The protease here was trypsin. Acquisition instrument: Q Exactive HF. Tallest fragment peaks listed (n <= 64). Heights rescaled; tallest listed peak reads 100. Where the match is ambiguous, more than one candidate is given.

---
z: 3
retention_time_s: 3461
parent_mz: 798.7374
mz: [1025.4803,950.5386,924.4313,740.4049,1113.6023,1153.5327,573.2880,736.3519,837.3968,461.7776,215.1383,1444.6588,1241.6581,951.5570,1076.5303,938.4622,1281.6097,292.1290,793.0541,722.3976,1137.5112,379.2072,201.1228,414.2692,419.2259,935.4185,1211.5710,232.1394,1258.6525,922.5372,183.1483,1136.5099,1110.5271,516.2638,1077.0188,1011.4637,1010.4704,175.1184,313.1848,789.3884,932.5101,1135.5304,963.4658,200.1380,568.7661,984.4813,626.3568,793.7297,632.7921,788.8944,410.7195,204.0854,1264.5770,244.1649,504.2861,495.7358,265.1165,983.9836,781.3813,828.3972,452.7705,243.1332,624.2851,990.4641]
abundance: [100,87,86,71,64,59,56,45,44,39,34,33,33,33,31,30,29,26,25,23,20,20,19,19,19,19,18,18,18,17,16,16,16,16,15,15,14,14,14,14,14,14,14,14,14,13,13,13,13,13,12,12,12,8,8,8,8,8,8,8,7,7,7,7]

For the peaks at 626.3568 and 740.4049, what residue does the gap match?
The distance between the peaks is 114.0481, which fits the residue mass of asparagine (N), 114.0429.

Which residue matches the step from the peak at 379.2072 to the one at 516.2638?
Difference 137.0566, in line with histidine (H) (residue mass 137.0589).

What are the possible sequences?
ELNLRNPIYQQTSTYGHFGR
ID confidence: almost certain

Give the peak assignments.
1025.4803 y9; 950.5386 b8; 924.4313 y8; 740.4049 b6; 1113.6023 b9; 1153.5327 y10; 573.2880 y5; 736.3519 y6; 837.3968 y7; 215.1383 a2; 1444.6588 y12; 1241.6581 b10; 1076.5303 y18^2+; 1281.6097 y11; 292.1290 internal YQ; 793.0541 p-NH3^3+; 722.3976 b6-H2O; 1137.5112 y10-NH3 iso1; 379.2072 y3; 419.2259 b7^2+; 232.1394 y2; 1136.5099 y10-NH3; 1110.5271 b19^2+; 516.2638 y4; 175.1184 y1; 1135.5304 y10-H2O; 568.7661 y10-NH3^2+; 626.3568 b5; 632.7921 y11-NH3^2+; 410.7195 b7-NH3^2+; 1264.5770 y11-NH3; 265.1165 internal TY; 243.1332 b2